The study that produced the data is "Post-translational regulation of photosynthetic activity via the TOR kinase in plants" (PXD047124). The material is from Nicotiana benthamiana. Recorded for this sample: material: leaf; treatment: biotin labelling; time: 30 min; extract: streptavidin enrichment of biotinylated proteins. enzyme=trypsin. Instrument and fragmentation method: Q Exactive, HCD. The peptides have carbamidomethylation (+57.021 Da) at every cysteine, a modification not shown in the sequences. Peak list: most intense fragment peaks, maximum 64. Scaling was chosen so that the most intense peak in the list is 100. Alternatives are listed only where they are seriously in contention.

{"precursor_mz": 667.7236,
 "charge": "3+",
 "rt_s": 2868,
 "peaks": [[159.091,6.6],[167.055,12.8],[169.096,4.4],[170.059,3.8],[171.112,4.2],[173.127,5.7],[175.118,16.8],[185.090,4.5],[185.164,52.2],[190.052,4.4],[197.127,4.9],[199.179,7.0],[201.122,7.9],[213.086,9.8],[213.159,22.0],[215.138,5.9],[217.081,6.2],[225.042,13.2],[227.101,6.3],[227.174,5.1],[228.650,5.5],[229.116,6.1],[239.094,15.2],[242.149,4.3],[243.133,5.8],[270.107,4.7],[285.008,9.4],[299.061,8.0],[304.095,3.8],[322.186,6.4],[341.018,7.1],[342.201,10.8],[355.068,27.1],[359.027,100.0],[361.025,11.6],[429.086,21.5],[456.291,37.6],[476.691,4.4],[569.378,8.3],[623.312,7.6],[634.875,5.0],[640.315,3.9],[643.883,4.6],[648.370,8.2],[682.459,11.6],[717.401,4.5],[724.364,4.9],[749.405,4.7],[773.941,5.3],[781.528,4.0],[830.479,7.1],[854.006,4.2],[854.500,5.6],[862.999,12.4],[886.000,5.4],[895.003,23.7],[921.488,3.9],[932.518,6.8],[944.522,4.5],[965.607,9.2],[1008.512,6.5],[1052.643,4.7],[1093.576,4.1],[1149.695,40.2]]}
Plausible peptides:
1. LVELLM[Oxidation]HPSPSVLIPALR (prob. 0.99)
Calculated mass: 2000.1493 Da
Precursor error: -0.1 ppm
Residues whose order the peaks leave open: L1-V2, P10-S11, P15-L17
Identified fragments:
175.118 y1+
456.291 y4+
228.650 y4++
569.378 y5+
682.459 y6+
781.528 y7+
965.607 y9+
1052.643 y10+
1149.695 y11+
643.883 y12++
717.401 y13++
773.941 y14++
830.479 y15++
895.003 y16++
213.159 b2+
342.201 b3+
634.875 y12-H2O++
862.999 y16-CH4SO++
886.000 y16-H2O++
185.164 a2+
169.096 internal PA
185.090 internal PS
199.179 internal LL-CO
201.122 internal VE-CO
215.138 internal EL-CO
227.174 internal LL
229.116 internal VE
243.133 internal EL